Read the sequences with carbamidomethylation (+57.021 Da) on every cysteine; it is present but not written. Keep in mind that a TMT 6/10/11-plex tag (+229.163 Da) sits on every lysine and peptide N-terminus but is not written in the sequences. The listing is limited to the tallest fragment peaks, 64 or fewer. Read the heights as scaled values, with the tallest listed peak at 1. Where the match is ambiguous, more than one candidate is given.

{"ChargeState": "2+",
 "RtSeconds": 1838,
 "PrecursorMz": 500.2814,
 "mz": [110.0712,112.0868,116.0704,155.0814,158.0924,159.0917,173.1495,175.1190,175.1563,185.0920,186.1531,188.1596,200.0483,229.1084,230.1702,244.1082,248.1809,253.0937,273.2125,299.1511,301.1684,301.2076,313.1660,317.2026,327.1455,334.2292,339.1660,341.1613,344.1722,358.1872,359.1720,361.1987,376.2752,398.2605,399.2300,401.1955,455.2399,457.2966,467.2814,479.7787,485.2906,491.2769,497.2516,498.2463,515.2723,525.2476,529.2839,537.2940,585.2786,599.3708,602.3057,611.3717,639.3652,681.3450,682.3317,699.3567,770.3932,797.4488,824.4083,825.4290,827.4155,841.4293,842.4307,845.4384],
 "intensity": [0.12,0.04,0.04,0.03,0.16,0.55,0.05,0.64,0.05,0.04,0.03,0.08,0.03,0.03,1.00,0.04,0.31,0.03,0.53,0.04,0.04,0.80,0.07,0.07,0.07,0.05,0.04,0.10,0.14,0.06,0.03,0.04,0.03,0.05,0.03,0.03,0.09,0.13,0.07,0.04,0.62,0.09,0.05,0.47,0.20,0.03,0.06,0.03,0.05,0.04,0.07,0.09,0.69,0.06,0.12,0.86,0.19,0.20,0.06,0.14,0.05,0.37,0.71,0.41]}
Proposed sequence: APSPGWR (95%)
Modifications: only the fixed ones
Formula: C43[13C]4H71N12[15N]O11
Backbone bonds with an ion: 5 of 6
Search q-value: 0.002
Precursor neutral mass: 998.548 Da
Residues the ladder does not order: P4-G5
Assigned peaks:
- intact tag, 230.1702
- y6, 699.3567
- b1, 301.2076
- b5, 639.3652
- y1, 175.1190
- b3, 485.2906
- immonium W, 159.0917
- a1, 273.2125
- y4-NH3, 498.2463
- y4, 515.2723
- y1-NH3, 158.0924
- y2-NH3, 344.1722
- a3, 457.2966
- y6-NH3, 682.3317
- internal-PGW, 341.1613
- a5, 611.3717
- precursor-H2O²⁺, 491.2769
- b3-H2O, 467.2814
- y5, 602.3057
- y6-H2O, 681.3450
- b2, 398.2605
- y5-NH3, 585.2786
- immonium R-NH3, 112.0868
- internal-GW, 244.1082
- internal-PS, 185.0920
- internal-PSPG, 339.1660
- y2, 361.1987
- internal-PG, 155.0814
- y3-NH3, 401.1955
- internal-PSPGW, 525.2476

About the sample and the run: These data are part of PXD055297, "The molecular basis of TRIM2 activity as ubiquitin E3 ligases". Species listed for the study: Homo sapiens and Mus musculus. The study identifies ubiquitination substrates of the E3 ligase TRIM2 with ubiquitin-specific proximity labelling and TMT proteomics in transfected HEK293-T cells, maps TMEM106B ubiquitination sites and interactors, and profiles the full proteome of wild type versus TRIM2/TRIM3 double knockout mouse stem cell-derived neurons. The sample: method: TMT isobaric labelling, high pH reversed-phase fractionation, nanoLC-MS/MS DDA; fraction: fraction 10. Proteolysis was carried out with trypsin. How were the ions fragmented? By HCD.